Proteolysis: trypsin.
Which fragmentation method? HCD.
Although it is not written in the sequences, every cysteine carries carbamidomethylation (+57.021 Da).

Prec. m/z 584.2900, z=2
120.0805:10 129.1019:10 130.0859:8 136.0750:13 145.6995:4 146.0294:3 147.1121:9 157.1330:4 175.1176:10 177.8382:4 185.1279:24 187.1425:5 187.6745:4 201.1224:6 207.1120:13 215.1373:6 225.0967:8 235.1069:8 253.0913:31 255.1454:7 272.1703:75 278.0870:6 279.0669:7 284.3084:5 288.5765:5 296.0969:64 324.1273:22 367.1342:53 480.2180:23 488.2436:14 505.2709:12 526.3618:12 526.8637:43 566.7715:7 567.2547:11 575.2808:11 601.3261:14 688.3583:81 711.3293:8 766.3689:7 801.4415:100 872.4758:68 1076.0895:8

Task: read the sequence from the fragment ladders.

Precursor m/z 584.2900, charge 2+, neutral mass 1166.565 Da.

Reading from the C-terminal end, the y series starts at water plus a proton (19.018):
y1 175.1176: +156.0998 = R
y2 272.1703: +97.0527 = P
y4 488.2436: +216.0733 = possibly D + T, or E + S (order not shown)
y5 601.3261: +113.0825 = L/I
y6 688.3583: +87.0322 = S
y7 801.4415: +113.0832 = L/I
y8 872.4758: +71.0343 = A
From the end of the y ladder to the whole peptide (MH+): 295.10 = residues left unassigned

b series from the N-terminal end, starting value H+ (1.007):
b(n) 296.0969: +295.0896 = residues left unassigned
b(n) 367.1342: +71.0373 = A
b(n) 480.2180: +113.0838 = L/I
b(n) 567.2547: +87.0367 = S

Reading, N- to C-terminus: <295.0896>ALSL<216.0733>PR (unresolved stretches are given as masses). L = Leu or Ile.

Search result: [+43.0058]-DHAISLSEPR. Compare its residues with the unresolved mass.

295.0896 Da is [+43.0058]-DH, whose residues add up to 295.092.
216.0733 Da is SE, whose residues add up to 216.075.
The peptide's calculated mass is 1166.568 Da.

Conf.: confident
What each peak is:
157.13,int(AI-CO)
175.12,y1+
185.13,int(AI)
201.12,int(IS)
255.15,y2-NH3+
272.17,y2+
278.09,b2-H2O+
296.10,b2+
367.13,b3+
480.22,b4+
488.24,y4+
505.27,y9++
567.25,b5+
575.28,p-H2O++
601.33,y5+
688.36,y6+
801.44,y7+
872.48,y8+